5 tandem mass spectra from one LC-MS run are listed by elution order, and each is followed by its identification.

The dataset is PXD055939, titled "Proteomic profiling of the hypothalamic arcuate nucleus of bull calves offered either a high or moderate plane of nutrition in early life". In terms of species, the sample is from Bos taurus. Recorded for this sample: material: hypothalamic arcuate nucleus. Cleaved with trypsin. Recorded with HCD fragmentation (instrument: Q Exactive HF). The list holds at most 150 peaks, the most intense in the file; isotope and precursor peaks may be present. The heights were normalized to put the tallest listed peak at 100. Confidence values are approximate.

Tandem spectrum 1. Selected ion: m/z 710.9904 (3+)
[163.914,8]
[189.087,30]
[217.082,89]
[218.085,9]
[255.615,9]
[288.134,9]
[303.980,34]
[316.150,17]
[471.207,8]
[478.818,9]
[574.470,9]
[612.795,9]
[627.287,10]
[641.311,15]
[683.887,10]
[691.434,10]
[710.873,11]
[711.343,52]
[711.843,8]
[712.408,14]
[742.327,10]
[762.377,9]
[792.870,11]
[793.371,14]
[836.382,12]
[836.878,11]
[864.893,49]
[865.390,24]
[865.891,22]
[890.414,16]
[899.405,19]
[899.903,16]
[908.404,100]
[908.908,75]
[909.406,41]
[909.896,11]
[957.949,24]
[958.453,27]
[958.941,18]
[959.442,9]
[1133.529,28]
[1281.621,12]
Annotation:
- a2+, 189.087
- b2+, 217.082
- b2+ 13C, 218.085
- b3+, 316.150
- y13++, 612.795
- y14++, 641.311
- y17++, 792.870
- y17++ 13C, 793.371
- y18++, 836.382
- y18++ 13C, 836.878
- y19++, 864.893
- y19++ 13C, 865.390
- y19++ 13C2, 865.891
- y20-H2O++, 899.405
- y20-H2O++ 13C, 899.903
- y20++, 908.404
- y20++ 13C, 908.908
- y20++ 13C2, 909.406
- y21++, 957.949
- y21++ 13C, 958.453
- y14+, 1281.621
Assignment: SEVSGSTSDGSGGSGVGTGDRFK, probability 90%
Calculated monoisotopic mass: 2129.9461 Da
Precursor error: +1.5 ppm
Bond coverage: 7 of 22

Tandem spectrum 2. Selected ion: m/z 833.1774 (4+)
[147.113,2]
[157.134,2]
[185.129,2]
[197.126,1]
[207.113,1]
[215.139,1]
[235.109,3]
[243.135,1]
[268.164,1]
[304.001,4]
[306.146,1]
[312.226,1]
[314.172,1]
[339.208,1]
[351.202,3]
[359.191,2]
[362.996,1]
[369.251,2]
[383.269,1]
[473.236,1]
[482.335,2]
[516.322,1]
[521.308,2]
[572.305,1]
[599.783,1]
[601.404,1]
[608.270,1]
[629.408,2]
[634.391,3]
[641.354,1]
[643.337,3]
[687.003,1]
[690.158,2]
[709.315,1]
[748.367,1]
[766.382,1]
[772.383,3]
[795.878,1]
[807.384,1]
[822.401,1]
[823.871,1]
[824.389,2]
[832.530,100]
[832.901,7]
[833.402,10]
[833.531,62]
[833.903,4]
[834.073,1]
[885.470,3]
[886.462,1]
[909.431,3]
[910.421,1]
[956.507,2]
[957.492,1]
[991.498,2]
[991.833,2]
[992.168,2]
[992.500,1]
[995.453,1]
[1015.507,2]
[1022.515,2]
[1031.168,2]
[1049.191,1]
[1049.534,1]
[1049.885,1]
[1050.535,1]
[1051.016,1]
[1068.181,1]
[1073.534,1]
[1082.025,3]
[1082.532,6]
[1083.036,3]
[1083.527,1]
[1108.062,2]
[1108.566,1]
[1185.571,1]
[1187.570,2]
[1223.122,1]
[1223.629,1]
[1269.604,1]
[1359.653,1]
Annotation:
- y1+, 147.113
- a2+, 157.134
- b2+, 185.129
- b3-H2O+, 268.164
- internal-ALE, 314.172
- y3+, 359.191
- y4+, 473.236
- y5+, 572.305
- y6+, 643.337
- y7+, 772.383
- y8+, 885.470
- y9+, 956.507
- y30+++, 991.498
- y30+++ 13C, 991.833
- y30+++ 13C2, 992.168
- y30+++ 13C3, 992.500
- b23++, 1082.025
- b23++ 13C, 1082.532
- b23++ 13C2, 1083.036
Assignment: LATAPGSHGPTPPVTSHPLDGDGPLALEAVNPDK with an M+1 precursor, probability 90%
Calculated monoisotopic mass: 3327.6735 Da
Bond coverage: 11 of 33

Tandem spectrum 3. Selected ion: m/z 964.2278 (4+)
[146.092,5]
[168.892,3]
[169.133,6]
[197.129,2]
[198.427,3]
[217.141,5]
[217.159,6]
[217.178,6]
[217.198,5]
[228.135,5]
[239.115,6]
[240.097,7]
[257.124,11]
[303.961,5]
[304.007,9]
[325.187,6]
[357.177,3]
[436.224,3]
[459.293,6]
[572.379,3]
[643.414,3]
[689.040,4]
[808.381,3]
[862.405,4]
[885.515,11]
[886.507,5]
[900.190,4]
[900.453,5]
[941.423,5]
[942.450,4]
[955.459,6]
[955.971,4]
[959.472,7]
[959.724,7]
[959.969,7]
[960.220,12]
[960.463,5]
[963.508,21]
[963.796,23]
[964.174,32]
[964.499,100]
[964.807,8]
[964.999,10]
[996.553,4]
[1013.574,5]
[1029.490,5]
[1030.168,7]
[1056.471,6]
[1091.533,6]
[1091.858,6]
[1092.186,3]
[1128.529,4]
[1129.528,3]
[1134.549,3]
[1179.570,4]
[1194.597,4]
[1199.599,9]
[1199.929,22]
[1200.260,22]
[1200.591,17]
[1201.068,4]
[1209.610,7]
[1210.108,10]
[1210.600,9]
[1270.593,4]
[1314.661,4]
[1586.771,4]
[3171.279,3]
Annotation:
- b2-H2O+, 239.115
- b2-NH3+, 240.097
- b2+, 257.124
- internal-QPV, 325.187
- b4-NH3+, 436.224
- y4+, 459.293
- y5+, 572.379
- y6+, 643.414
- y9+, 885.515
- parent-H2O++++, 959.472
- parent-NH3++++, 959.724
- parent-NH3++++ 13C, 959.969
- parent-NH3++++ 13C2, 960.220
- parent-NH3++++ 13C3, 960.463
- y10-NH3+, 996.553
- y10+, 1013.574
- y29+++, 1029.490
- y31+++, 1091.533
- b20++, 1134.549
- y34+++, 1199.599
- y34+++ 13C, 1199.929
- y34+++ 13C2, 1200.260
- y34+++ 13C3, 1200.591
- y23++, 1209.610
- y23++ 13C, 1210.108
- y23++ 13C2, 1210.600
Assignment: QQPVQSVSESDLHPDWPSHLGDTDALQGNAAIAQIK with an M+1 precursor, probability 90%
Calculated monoisotopic mass: 3851.8715 Da
Bond coverage: 10 of 35

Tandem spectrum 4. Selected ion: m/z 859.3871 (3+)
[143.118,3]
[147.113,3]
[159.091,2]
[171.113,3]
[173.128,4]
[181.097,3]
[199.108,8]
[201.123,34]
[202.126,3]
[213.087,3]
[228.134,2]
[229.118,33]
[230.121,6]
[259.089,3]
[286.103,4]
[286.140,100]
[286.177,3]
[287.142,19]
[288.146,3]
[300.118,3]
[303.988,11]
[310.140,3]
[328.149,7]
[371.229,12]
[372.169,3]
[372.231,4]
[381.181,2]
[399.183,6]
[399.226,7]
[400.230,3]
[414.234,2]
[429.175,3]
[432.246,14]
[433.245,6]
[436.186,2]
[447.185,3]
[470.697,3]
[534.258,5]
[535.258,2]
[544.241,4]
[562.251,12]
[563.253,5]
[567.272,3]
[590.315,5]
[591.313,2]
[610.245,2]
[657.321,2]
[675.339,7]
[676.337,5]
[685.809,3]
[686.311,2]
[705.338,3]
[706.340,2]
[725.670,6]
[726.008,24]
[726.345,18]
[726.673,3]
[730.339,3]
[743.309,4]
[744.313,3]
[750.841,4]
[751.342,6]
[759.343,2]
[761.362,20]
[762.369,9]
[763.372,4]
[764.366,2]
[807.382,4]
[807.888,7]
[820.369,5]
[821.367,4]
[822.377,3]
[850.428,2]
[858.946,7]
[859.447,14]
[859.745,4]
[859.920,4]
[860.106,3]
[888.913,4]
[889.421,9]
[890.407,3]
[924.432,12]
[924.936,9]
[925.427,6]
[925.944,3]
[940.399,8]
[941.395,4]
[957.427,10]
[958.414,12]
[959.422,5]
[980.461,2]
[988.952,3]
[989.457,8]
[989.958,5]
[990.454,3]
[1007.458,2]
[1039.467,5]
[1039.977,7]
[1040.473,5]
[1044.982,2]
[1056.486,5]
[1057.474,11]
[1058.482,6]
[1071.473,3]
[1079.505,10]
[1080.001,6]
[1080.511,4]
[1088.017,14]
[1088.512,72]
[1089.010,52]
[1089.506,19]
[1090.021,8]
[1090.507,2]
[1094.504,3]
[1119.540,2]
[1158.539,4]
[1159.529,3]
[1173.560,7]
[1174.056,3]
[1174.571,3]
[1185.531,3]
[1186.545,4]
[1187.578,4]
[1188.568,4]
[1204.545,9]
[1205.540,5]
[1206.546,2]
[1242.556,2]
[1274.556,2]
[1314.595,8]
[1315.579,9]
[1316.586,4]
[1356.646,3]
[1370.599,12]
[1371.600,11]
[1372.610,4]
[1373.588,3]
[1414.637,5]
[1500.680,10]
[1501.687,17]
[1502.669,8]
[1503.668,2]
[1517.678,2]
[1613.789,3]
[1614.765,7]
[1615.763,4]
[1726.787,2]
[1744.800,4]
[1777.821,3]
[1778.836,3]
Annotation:
- internal-PDS, 300.118
- y6++, 381.181
- b8++, 436.186
- b9-H2O++, 470.697
- y11++, 685.809
- y11++ 13C, 686.311
- b6+, 743.309
- b6+ 13C, 744.313
- y12-NH3++, 750.841
- y12-NH3++ 13C, 751.342
- y12++, 759.343
- y6+, 761.362
- y6+ 13C, 762.369
- y6+ 13C2, 763.372
- y7+, 924.432
- y7+ 13C, 925.427
- b9-H2O+, 940.399
- b9-H2O+ 13C, 941.395
- b9+, 958.414
- b9+ 13C, 959.422
- y17++, 980.461
- b10-H2O+, 1039.467
- b10-H2O+ 13C, 1040.473
- b10+, 1057.474
- b10+ 13C, 1058.482
- y8+, 1071.473
- y19-H2O++, 1088.512
- y19-H2O++ 13C, 1089.010
- y19-H2O++ 13C2, 1089.506
- y9+, 1158.539
- b11-H2O+, 1186.545
- b11+, 1204.545
- b11+ 13C, 1205.540
- b11+ 13C2, 1206.546
- y11+, 1370.599
- y11+ 13C, 1371.600
- y11+ 13C2, 1372.610
- y12-NH3+, 1500.680
- y12-NH3+ 13C, 1501.687
- y12+, 1517.678
Assignment: HQDAYQAGSVFPDSFYPSIC[+57.0215]ER with an M+2 precursor, probability 99%
Calculated monoisotopic mass: 2573.1281 Da
Bond coverage: 10 of 21

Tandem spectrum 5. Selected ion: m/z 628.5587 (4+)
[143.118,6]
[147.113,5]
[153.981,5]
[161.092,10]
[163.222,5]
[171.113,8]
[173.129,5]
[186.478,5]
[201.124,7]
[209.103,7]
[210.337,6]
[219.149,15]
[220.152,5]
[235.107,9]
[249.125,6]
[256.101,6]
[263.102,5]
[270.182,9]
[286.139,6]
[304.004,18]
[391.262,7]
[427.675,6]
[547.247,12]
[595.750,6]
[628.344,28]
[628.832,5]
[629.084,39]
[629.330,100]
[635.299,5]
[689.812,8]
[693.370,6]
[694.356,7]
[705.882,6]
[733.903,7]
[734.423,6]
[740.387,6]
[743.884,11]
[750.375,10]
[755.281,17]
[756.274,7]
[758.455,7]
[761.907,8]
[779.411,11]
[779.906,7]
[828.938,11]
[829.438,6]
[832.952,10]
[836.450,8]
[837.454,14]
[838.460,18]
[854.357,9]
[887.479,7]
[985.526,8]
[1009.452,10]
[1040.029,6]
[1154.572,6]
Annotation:
- y1+, 147.113
- internal-VVA, 270.182
- internal-AVD, 286.139
- b7++, 427.675
- b13-H2O++, 689.812
- y12++, 694.356
- y13++, 743.884
- b6+, 755.281
- y14++, 779.411
- y14++ 13C, 779.906
- y15++, 828.938
- y15++ 13C, 829.438
- b7+, 854.357
Assignment: C[+57.0215]HEDNVVVAVDSATNQVLHFQK with an M+1 precursor, probability 90%
Calculated monoisotopic mass: 2509.2020 Da
Bond coverage: 6 of 21